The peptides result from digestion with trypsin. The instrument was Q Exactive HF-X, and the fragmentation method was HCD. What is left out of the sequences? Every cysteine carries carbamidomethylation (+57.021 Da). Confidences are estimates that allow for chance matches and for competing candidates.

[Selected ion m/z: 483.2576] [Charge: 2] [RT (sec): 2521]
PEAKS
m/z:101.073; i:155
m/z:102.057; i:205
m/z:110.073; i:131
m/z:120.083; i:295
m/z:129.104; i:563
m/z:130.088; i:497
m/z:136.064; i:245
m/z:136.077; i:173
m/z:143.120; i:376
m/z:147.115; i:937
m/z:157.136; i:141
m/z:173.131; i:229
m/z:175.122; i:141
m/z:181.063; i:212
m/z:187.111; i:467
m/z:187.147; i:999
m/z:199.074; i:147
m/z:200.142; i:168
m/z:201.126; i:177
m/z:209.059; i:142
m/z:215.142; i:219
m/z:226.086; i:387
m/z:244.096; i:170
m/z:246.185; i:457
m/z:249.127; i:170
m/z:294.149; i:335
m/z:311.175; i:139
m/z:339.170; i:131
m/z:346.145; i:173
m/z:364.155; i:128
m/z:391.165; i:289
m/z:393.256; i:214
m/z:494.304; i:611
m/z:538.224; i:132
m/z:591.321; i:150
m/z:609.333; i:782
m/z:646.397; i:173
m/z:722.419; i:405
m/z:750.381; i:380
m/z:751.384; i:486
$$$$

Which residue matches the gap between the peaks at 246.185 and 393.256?
gap=147.071; residue=phenylalanine (F); residue mass=147.068

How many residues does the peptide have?
Residues: 8.

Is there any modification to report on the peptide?
None to report.

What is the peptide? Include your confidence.
ENLDTFVK, confident

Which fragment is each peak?
a1 = 102.057, imm F = 120.083, y1-H2O = 129.104, y1-NH3 = 130.088, y1 = 147.115, b2-H2O = 226.086, b2 = 244.096, y2 = 246.185, int TF = 249.127, b3-H2O = 339.170, int DTF-H2O = 346.145, int DTF = 364.155, y3 = 393.256, y4 = 494.304, y5-H2O = 591.321, y5 = 609.333, y6 = 722.419

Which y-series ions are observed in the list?
y1, y2, y3, y4, y5 and y6.

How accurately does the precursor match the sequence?
m/z (calc) = 483.2506; error = +14.6 ppm.

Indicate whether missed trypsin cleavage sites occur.
Missed sites: 0.

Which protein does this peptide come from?
Cyclic-di-AMP phosphodiesterase (cdnD, A0A1D2KFL5, Brochothrix thermosphacta), residues 538 to 545.